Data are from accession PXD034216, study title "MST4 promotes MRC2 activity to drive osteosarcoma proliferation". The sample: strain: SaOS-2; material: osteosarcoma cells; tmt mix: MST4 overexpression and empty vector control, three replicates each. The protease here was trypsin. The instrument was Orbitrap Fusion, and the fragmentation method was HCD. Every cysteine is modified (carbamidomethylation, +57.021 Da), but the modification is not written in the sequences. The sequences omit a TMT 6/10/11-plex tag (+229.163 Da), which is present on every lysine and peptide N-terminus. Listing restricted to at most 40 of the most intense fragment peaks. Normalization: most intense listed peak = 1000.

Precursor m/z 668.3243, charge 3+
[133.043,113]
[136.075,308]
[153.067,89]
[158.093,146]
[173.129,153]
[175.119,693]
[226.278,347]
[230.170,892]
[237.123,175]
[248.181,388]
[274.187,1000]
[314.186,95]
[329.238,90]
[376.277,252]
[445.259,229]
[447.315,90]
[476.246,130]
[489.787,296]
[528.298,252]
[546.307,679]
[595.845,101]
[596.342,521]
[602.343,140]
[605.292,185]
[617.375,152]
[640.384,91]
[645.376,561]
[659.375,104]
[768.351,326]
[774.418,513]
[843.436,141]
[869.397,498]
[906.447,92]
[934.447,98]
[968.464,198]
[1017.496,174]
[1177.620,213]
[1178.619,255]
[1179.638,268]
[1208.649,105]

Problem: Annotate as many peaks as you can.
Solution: 133.04 is Imm-C(cam); 136.08 is Imm-Y; 158.09 is y1-NH3; 175.12 is y1; 230.17 is cleaved tag; 274.19 is y2; 445.26 is b2; 476.25 is y4; 528.30 is b3-H2O; 546.31 is b3; 605.29 is y5; 645.38 is b4; 768.35 is y6; 774.42 is b5; 869.40 is y7; 906.45 is a6; 934.45 is b6; 968.46 is y8

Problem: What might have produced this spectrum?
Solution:
  SQTVECTVTYESDVR (0.99)

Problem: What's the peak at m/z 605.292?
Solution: Ion: y5. m/z: 605.292. Corresponds to the last 5 residues (ESDVR), charge 1+.

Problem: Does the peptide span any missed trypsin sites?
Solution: It has none.

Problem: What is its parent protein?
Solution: Mitogen-activated protein kinase kinase kinase 20 (MAP3K20, Q9NYL2), residues 507 to 521.